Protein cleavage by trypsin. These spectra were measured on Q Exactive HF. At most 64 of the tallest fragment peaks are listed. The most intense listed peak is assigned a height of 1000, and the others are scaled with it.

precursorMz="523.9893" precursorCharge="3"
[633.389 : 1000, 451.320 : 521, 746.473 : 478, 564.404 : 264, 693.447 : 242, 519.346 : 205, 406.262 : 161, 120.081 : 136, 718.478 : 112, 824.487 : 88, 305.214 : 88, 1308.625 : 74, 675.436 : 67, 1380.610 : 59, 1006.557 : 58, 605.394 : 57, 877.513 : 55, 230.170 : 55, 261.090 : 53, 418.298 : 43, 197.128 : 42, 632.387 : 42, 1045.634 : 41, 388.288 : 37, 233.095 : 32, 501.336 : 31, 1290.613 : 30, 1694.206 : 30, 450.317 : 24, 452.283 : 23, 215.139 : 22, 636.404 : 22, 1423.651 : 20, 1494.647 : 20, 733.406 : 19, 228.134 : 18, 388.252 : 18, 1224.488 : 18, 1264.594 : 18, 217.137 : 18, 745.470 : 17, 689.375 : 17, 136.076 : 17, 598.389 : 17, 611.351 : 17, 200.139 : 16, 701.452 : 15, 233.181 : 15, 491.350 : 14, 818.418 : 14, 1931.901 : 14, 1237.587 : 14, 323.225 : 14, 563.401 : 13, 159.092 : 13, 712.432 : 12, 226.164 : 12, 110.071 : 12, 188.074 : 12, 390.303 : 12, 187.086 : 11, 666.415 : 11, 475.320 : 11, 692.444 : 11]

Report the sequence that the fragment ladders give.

The precursor has m/z 523.9893 and charge 3+, which gives a neutral mass of 1568.946 Da.

Take water plus a proton (19.018) as the start and read the y series from the C-terminus:
y1 451.320: +432.302 = K(+304.21)
y2 564.404: +113.084 = L/I
y3 693.447: +129.043 = E
y4 824.487: +131.040 = M
From the end of the y ladder to the whole peptide (MH+): 745.47 = residues left unassigned

Series: b; read from: N-terminus; start: a proton (1.007):
b1 406.262: +405.255 = T with the terminal +304.21
b2 519.346: +113.084 = L/I
b3 633.389: +114.043 = N
b4 746.473: +113.084 = L/I
b5 877.513: +131.040 = M
b6 1006.557: +129.044 = E
Spacing between the final b ion and MH+ minus water: 545.39 = a gap that could be K(+304.21) + L/I

Assigned peptide [+304.2071]-TINIMELK[+304.2071], theoretical mass 1568.946 Da. Telling L from I takes more than these masses.

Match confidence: 99%
What each peak is: 200.139 [int(IN-CO)], 226.164 [y1^2], 228.134 [int(IN)], 233.095 [int(ME-CO)], 261.090 [int(ME)], 305.214 [tag ion], 406.262 [b1], 451.320 [y1], 491.350 [a2], 501.336 [b2-H2O], 519.346 [b2], 564.404 [y2], 605.394 [a3], 633.389 [b3], 675.436 [y3-H2O], 693.447 [y3], 718.478 [a4], 746.473 [b4], 824.487 [y4], 877.513 [b5], 1006.557 [b6]